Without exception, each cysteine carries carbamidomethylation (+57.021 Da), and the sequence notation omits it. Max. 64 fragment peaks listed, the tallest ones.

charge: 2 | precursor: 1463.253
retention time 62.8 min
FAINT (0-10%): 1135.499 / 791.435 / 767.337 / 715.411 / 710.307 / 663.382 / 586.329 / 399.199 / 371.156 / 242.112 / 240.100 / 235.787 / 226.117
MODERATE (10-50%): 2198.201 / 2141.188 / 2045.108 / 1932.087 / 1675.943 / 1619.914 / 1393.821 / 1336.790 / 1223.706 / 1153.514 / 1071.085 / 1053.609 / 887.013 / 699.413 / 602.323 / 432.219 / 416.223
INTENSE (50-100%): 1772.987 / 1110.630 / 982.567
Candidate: GPSGEAGTAGPP[Oxidation]GTPGPQGLLGAP[Oxidation]GILGLPGSR
Certainty: 0.35
Measured neutral mass: 2924.491 Da
Assigned peaks: {"226.117": "int PQ", "242.112": "b3", "371.156": "int PSGE", "399.199": "y4-NH3", "416.223": "y4", "586.329": "y6", "699.413": "y7", "710.307": "b9-H2O", "767.337": "b10-H2O", "887.013": "y19++", "982.567": "y10", "1053.609": "y11", "1071.085": "y23++", "1110.630": "y12", "1135.499": "b14-H2O", "1153.514": "b14", "1223.706": "y13", "1336.790": "y14", "1393.821": "y15", "1675.943": "y18", "1772.987": "y19", "2141.188": "y23", "2198.201": "y24"}

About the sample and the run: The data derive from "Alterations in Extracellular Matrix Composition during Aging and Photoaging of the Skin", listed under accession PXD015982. The material is from Homo sapiens. Recorded for this sample: material: skin, hip. Digestion: trypsin. Instrument: LTQ Orbitrap Velos.